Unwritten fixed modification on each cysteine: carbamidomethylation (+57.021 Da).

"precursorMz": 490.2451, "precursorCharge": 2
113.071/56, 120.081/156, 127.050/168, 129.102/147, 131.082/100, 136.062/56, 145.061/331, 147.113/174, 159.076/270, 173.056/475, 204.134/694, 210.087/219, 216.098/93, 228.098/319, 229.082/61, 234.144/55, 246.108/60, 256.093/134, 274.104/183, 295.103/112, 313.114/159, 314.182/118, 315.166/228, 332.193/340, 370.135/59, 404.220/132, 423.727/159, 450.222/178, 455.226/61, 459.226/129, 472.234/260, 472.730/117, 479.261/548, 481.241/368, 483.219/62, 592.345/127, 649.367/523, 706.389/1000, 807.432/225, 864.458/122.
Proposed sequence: N[Deamidated]GTGGLFQGK (0.99)
Error: -1.4 ppm
Bond coverage: 9 of 9
Protein's organism: Homo sapiens
Precursor neutral mass: 978.476 Da
Stretches of unproven order: none
Ion assignments:
113.071/56 <none>, 120.081/156 <Imm-F>, 127.050/168 <none>, 129.102/147 <y1-H2O>, 131.082/100 <internal GT-CO>, 136.062/56 <none>, 145.061/331 <a2>, 147.113/174 <y1>, 159.076/270 <internal GT>, 173.056/475 <b2>, 204.134/694 <y2>, 210.087/219 <none>, 216.098/93 <internal GTG>, 228.098/319 <none>, 229.082/61 <none>, 234.144/55 <none>, 246.108/60 <a3>, 256.093/134 <b3-H2O>, 274.104/183 <b3>, 295.103/112 <none>, 313.114/159 <b4-H2O>, 314.182/118 <y3-H2O>, 315.166/228 <y3-NH3>, 332.193/340 <y3>, 370.135/59 <b5-H2O>, 404.220/132 <y8++>, 423.727/159 <y9-H2O++>, 450.222/178 <none>, 455.226/61 <none>, 459.226/129 <none>, 472.234/260 <none>, 472.730/117 <none>, 479.261/548 <y4>, 481.241/368 <precursor-H2O++>, 483.219/62 <b6-H2O>, 592.345/127 <y5>, 649.367/523 <y6>, 706.389/1000 <y7>, 807.432/225 <y8>, 864.458/122 <y9>.

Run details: The specimen is from Homo sapiens. Protein cleavage by trypsin. The technique used to fragment the peptides was HCD.